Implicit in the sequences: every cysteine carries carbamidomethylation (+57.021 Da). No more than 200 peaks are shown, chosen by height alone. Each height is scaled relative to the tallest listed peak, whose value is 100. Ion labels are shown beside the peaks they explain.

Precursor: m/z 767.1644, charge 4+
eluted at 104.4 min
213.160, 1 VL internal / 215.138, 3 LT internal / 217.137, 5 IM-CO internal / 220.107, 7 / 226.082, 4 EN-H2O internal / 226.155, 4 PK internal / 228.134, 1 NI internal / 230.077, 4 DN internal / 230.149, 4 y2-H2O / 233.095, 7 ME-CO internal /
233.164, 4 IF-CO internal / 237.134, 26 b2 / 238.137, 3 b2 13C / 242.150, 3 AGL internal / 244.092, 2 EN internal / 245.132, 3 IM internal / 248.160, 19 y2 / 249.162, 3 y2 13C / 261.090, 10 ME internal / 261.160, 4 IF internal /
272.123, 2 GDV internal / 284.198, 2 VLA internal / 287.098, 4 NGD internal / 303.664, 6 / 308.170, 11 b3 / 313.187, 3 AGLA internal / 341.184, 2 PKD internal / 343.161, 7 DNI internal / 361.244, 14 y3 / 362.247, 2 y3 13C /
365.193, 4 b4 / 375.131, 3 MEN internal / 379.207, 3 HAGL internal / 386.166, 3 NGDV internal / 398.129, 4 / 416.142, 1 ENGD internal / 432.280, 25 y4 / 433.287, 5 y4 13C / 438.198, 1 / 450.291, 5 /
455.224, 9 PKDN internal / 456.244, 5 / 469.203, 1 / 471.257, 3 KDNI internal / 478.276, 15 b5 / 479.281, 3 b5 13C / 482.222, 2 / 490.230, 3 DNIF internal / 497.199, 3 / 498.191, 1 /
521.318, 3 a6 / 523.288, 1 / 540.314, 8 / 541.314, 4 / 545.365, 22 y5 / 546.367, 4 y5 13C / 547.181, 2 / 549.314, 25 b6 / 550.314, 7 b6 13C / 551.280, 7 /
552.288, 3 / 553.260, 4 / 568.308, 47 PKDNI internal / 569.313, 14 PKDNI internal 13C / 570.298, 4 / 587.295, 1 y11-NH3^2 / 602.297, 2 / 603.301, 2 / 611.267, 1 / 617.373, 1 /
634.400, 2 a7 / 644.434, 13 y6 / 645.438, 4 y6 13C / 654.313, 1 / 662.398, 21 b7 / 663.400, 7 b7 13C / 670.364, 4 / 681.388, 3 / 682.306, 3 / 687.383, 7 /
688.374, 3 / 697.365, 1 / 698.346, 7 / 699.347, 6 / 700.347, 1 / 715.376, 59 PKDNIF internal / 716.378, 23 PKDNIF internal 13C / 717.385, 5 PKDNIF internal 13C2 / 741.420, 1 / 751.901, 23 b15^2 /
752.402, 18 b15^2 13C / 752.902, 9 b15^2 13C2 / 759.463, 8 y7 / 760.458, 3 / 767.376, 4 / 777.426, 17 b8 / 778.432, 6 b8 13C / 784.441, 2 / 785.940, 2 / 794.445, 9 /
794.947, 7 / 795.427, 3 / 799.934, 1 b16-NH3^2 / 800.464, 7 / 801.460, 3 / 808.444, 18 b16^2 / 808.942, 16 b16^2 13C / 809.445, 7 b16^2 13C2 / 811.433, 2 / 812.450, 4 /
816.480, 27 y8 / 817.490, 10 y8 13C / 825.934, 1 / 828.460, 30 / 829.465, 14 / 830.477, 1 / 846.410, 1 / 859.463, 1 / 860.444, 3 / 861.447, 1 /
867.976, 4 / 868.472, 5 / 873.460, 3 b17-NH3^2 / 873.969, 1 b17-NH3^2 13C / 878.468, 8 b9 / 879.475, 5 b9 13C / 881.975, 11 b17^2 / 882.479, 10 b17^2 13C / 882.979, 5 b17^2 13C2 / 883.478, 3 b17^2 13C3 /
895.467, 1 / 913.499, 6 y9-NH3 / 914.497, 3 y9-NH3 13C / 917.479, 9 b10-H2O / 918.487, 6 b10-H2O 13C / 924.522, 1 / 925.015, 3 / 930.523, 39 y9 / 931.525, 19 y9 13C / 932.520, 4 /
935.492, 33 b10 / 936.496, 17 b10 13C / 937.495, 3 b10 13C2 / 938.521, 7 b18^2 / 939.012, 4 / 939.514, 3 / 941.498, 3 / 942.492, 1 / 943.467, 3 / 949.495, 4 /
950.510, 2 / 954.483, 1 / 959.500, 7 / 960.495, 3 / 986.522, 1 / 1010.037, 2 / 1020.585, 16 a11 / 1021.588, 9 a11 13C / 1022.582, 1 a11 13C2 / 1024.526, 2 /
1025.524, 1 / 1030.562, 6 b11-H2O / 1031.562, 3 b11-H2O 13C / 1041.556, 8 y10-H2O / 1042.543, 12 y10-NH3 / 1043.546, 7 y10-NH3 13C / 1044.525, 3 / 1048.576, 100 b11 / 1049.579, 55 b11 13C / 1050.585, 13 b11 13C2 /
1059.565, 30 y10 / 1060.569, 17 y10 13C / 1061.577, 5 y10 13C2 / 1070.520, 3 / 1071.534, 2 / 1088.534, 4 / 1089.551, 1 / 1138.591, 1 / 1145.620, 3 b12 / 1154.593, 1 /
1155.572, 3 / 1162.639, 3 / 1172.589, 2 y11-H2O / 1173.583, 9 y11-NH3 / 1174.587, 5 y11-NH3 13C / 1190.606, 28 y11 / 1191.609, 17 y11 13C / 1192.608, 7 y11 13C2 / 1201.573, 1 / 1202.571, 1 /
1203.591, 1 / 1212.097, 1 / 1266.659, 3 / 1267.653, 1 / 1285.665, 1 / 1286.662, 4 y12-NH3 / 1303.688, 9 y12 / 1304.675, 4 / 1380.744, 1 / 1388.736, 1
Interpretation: VHAGLAIDTGIPKDNIFIMENGDVLALTK (firm)
Formula: C137H225N35O42S
Calculated mass: 3064.6267 Da
Error: +0.6 ppm
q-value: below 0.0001
Protein: Ribonuclease J (rnj, A0AAX1K145)
Taxon: Streptococcus mutans
Neutral mass: 3064.628 Da
Order taken from the database: V1-H2, K13-N15, T28-K29

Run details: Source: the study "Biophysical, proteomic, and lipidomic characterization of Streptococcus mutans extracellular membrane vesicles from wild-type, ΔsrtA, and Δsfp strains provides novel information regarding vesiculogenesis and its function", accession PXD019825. The specimen is from Streptococcus mutans serotype C. Sample details: material: cytoplasmic membrane; medium: Terleckyj defined medium; genotype: wild type. Proteins were digested with trypsin. The mass spectrometer used for acquisition was Q Exactive HF.